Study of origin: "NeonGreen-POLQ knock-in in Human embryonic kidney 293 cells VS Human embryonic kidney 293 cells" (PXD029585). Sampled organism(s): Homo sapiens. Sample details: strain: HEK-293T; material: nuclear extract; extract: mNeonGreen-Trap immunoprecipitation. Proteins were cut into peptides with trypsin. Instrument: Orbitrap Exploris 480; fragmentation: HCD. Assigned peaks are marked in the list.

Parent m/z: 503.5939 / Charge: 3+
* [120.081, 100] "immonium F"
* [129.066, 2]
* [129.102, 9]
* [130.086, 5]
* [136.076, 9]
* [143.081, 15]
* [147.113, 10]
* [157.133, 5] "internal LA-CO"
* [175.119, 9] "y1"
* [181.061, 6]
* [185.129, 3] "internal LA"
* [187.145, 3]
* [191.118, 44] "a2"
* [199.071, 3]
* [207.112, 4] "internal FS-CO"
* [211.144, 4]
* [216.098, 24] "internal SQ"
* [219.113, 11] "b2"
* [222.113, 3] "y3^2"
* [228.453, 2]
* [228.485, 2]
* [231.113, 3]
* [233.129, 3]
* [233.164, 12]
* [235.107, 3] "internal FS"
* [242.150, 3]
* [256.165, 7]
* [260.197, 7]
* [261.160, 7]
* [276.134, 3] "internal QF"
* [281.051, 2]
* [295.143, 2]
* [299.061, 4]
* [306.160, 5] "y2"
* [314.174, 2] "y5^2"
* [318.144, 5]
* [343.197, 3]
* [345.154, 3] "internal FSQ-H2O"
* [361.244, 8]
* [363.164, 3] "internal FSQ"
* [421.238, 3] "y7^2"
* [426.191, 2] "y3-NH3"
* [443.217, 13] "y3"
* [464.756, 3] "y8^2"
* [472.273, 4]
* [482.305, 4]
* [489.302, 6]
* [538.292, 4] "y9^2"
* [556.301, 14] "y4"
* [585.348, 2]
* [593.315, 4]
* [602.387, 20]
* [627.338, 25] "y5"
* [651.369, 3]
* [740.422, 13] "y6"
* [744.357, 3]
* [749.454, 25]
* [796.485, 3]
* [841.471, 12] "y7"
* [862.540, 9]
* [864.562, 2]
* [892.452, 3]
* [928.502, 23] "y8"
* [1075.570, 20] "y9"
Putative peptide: AFSQFSTLALHMR
Posterior probability: 0.99
PTMs: none
Chemical formula: C68H105N19O18S
Calculated monoisotopic mass: 1507.7606 Da
Precursor error: -0.5 ppm
Bonds covered: 10 of 12
Precursor neutral mass: 1507.760 Da
Order taken from the database: A1-F2, S3-Q4
Likely co-fragmented peptide: AALFLQTLK (2+, m/z 502.81): 143.08 b2; 147.11 y1; 256.17 b3; 260.20 y2; 361.24 y3; 489.30 y4; 602.39 y5; 749.45 y6; 862.54 y7